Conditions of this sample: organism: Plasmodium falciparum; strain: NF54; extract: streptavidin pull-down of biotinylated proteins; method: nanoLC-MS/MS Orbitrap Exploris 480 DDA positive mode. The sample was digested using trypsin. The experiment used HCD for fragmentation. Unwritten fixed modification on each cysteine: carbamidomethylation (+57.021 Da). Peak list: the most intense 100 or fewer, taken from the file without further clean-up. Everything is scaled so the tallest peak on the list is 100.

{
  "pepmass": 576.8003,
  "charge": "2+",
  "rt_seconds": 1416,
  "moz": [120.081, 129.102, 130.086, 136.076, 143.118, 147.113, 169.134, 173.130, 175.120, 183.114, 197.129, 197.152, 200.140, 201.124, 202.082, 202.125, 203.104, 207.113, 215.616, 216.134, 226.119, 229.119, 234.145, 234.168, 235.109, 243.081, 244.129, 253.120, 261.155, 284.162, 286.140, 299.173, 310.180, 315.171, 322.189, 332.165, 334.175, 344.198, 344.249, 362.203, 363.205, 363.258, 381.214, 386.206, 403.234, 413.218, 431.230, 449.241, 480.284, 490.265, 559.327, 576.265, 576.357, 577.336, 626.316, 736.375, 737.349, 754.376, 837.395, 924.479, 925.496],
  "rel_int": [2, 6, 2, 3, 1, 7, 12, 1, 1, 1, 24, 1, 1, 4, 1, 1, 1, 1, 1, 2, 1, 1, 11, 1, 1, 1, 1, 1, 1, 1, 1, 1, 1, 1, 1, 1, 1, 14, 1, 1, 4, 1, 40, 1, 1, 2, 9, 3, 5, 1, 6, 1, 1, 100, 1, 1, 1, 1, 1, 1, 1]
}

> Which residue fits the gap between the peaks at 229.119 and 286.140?
The separation is 57.021, consistent with glycine (G) at residue mass 57.021.

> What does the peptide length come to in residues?
The peptide has 10 residues.

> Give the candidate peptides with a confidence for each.
DLGIQTYTNK 99%

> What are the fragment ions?
147.113 = y1, 261.155 = y2, 362.203 = y3, 626.316 = y5, 754.376 = y6, 924.479 = y8, 229.119 = b2, 286.140 = b3, 129.102 = y1-H2O, 130.086 = y1-NH3, 244.129 = y2-NH3, 737.349 = y6-NH3, 381.214 = b4-H2O, 201.124 = a2, 299.173 = internal GIQ, 136.076 = imm(Y)

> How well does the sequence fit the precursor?
The calculated m/z equals 576.7984; accordingly, the error equals +3.3 ppm.

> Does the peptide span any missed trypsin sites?
No missed cleavages.